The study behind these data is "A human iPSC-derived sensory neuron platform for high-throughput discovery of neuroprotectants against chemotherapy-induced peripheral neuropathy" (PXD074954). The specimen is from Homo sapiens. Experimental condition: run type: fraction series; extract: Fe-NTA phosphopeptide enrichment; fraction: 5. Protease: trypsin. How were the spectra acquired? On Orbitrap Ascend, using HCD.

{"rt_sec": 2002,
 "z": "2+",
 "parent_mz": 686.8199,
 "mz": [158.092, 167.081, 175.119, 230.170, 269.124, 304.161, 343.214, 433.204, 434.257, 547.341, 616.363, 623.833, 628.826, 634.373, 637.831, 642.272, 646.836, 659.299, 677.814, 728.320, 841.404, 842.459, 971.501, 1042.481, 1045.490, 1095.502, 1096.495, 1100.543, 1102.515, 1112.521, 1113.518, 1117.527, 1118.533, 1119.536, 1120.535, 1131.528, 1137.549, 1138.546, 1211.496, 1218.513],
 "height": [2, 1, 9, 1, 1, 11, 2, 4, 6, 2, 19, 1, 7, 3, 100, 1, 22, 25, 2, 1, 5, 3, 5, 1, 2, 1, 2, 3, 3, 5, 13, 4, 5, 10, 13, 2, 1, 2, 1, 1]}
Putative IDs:
* [TMTpro]-ELS[Phospho]PEEER (99%)
Calculated monoisotopic mass: 1371.6244 Da
Precursor mass error: +0.6 ppm
Intensity explained: 65%
Bond coverage: 6 of 7
Organism: Homo sapiens
Precursor neutral mass: 1371.625 Da
Stretches of unproven order: P4-E5
Fragment assignments: 158.092 y1-NH3; 175.119 y1; 304.161 y2; 433.204 y3; 434.257 b1; 547.341 b2; 616.363 b3-H3PO4; 637.831 prec-H3PO4++; 642.272 y5-NH3; 659.299 y5; 677.814 prec-H2O++; 728.320 y6-H3PO4; 841.404 y7-H3PO4; 842.459 b5-H3PO4; 971.501 b6-H3PO4; 1100.543 b7-H3PO4